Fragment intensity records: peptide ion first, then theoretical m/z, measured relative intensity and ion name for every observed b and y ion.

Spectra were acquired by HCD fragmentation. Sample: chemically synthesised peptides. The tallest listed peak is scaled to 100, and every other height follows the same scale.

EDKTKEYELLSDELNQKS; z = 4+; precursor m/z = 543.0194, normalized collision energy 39
106.050	39	y1
234.145	75	y2
238.627	5	y4^2+
245.077	39	b2
295.169	6	y5^2+
362.203	20	y3
373.172	11	b3
417.204	5	y7^2+
446.226	3	b11^3+
474.219	10	b4
476.246	100	y4
512.235	8	b8^2+
568.777	16	b9^2+
589.330	31	y5
602.314	16	b5
625.319	8	b10^2+
718.373	10	y6
894.420	7	b7
1023.463	13	b8
1136.547	16	b9
1249.631	5	b10

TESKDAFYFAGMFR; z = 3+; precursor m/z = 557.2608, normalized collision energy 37
175.119	19	y1
231.098	13	b2
322.187	7	y2
446.225	1	b4
453.228	8	y3
510.249	85	y4
561.251	6	b5
581.286	100	y5
632.289	8	b6
728.355	55	y6
779.357	17	b7
891.418	12	y7
942.420	9	b8
1038.487	2	y8
1109.524	3	y9
1224.551	2	y10

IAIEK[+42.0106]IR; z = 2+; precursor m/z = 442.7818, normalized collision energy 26
185.128	40	b2
288.203	5	y2
298.213	3	b3
350.721	23	y5^2+
386.240	1	y6^2+
458.309	21	y3
587.351	57	y4
597.361	1	b5
700.435	100	y5
771.472	67	y6

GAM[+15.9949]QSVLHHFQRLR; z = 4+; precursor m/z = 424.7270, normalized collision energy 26
129.066	31	b2
175.119	13	y1
276.101	22	b3
286.168	9	y6^3+
331.854	15	y7^3+
360.219	16	y5^2+
369.549	9	y8^3+
402.572	9	y9^3+
428.749	62	y6^2+
431.583	35	y10^3+
474.269	24	y11^3+
497.278	53	y7^2+
523.281	71	y12^3+
553.820	51	y8^2+
603.354	35	y9^2+
646.870	100	y10^2+
710.900	18	y11^2+

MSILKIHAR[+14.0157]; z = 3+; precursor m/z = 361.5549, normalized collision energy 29
189.135	18	y1
199.119	7	y3^2+
219.080	8	b2
255.661	6	y4^2+
260.172	16	y2
319.708	37	y5^2+
332.164	1	b3
376.250	50	y6^2+
397.231	64	y3
432.793	10	y7^2+
476.309	35	y8^2+
510.315	100	y4
638.410	64	y5
751.494	43	y6